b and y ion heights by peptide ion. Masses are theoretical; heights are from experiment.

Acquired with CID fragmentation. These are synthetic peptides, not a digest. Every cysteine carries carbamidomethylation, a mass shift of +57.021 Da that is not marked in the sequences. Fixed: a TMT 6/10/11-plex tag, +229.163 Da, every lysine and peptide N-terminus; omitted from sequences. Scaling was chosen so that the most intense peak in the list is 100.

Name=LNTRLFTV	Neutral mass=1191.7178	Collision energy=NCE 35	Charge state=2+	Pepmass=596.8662
MZ RA Ion
1075.646 2 b7
974.598 10 b6
850.478 63 y7
827.530 6 b5
736.435 14 y6
714.446 6 b4
635.388 8 y5
558.345 16 b3
538.327 100 b7^2+
487.803 67 b6^2+
479.286 10 y4
457.297 24 b2
414.269 18 b5^2+
366.202 4 y3
357.727 67 b4^2+
343.254 29 b1
219.134 18 y2

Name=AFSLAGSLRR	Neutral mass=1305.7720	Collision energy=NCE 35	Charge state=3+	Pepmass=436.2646
MZ RA Ion
976.567 3 b8
863.482 3 b7
776.450 5 b6
719.429 9 b5
659.395 9 y6
648.392 52 b4
588.358 17 y5
566.837 100 b9^2+
535.308 67 b3
531.336 6 y4
503.793 10 y9^2+
448.276 9 b2
444.304 3 y3
430.259 36 y8^2+
386.743 6 y7^2+
331.220 3 y2
330.201 26 y6^2+
301.207 7 b1
294.682 10 y5^2+
266.172 6 y4^2+
222.656 2 y3^2+
175.119 30 y1

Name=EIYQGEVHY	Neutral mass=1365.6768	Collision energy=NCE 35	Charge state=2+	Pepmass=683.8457
MZ RA Ion
1048.551 100 b7
1008.479 2 y8
949.483 57 b6
895.394 3 y7
820.440 6 b5
763.419 11 b4
635.360 7 b3
604.273 6 y5
593.309 99 b8^2+
472.297 6 b2
418.208 6 y3
359.213 4 b1
319.140 23 y2

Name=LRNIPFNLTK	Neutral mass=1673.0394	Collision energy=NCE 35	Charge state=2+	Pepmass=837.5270
MZ RA Ion
1331.800 4 y9
1298.778 34 b9
1197.731 16 b8
1175.699 25 y8
1084.646 19 b7
1061.656 25 y7
970.604 8 b6
948.572 100 y6
851.519 6 y5
726.482 49 b4
704.450 20 y4
666.404 11 y9^2+
649.893 9 b9^2+
613.398 29 b3
599.369 7 b8^2+
590.407 24 y3
542.827 4 b7^2+
499.355 15 b2
485.805 1 b6^2+
477.323 25 y2
474.789 2 y6^2+
376.276 59 y1
343.254 13 b1

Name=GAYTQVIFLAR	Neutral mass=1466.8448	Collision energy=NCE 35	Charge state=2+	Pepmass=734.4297
MZ RA Ion
1293.740 31 b10
1222.703 27 b9
1181.668 19 y10
1110.631 64 y9
1109.619 47 b8
962.551 84 b7
947.567 44 y8
849.467 100 b6
846.520 25 y7
750.398 70 b5
718.461 24 y6
622.340 19 b4
619.393 23 y5
591.338 1 y10^2+
555.819 18 y9^2+
521.292 37 b3
506.309 20 y4
359.240 7 y3
358.229 32 b2
287.192 16 b1
246.156 3 y2

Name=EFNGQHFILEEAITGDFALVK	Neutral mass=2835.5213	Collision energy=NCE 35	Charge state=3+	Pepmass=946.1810
MZ RA Ion
1644.822 2 b12
1634.920 2 y13
1573.785 1 b11
1521.836 2 y12
1444.742 3 b10
1392.794 2 y11
1315.700 2 b9
1263.751 5 y10
1239.665 3 y20^2+
1231.134 70 b20^2+
1202.616 10 b8
1192.714 11 y9
1181.599 65 b19^2+
1166.131 4 y19^2+
1125.057 58 b18^2+
1109.109 12 y18^2+
1089.531 49 b7
1080.599 24 y17^2+
1079.630 34 y8
1016.569 28 y16^2+
1016.005 14 b16^2+
978.582 50 y7
958.491 7 b15^2+
948.040 1 y15^2+
929.980 29 b14^2+
921.561 44 y6
879.457 51 b13^2+
874.506 7 y14^2+
822.915 100 b12^2+
817.964 10 y13^2+
806.534 24 y5
805.404 23 b5
787.396 41 b11^2+
761.422 2 y12^2+
722.875 11 b10^2+
677.346 4 b4
659.465 21 y4
658.353 12 b9^2+
620.324 7 b3
601.811 15 b8^2+
596.861 3 y9^2+
588.428 25 y3
545.269 8 b7^2+
540.319 2 y8^2+
506.281 5 b2
489.795 2 y7^2+
475.344 25 y2
471.735 4 b6^2+
376.276 41 y1
359.213 3 b1

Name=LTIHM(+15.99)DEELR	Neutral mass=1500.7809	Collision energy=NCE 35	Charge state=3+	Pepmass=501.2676
MZ RA Ion
808.351 33 y6
694.445 17 b4
664.342 6 b9^2+
661.315 39 y5
607.800 100 b8^2+
557.386 78 b3
546.288 17 y4
543.279 22 b7^2+
529.750 11 y8^2+
478.757 39 b6^2+
473.208 39 y7^2+
444.302 11 b2
421.244 28 b5^2+
417.246 6 y3
404.679 11 y6^2+
347.726 56 b4^2+
288.203 67 y2
175.119 6 y1

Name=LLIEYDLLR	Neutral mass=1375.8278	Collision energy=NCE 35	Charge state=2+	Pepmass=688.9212
MZ RA Ion
1202.723 13 b8
1089.639 22 b7
1034.588 34 y8
976.555 100 b6
921.504 22 y7
861.528 5 b5
808.420 13 y6
698.465 27 b4
679.377 28 y5
569.422 23 b3
516.314 3 y4
456.338 26 b2
401.287 71 y3
343.254 23 b1
288.203 1 y2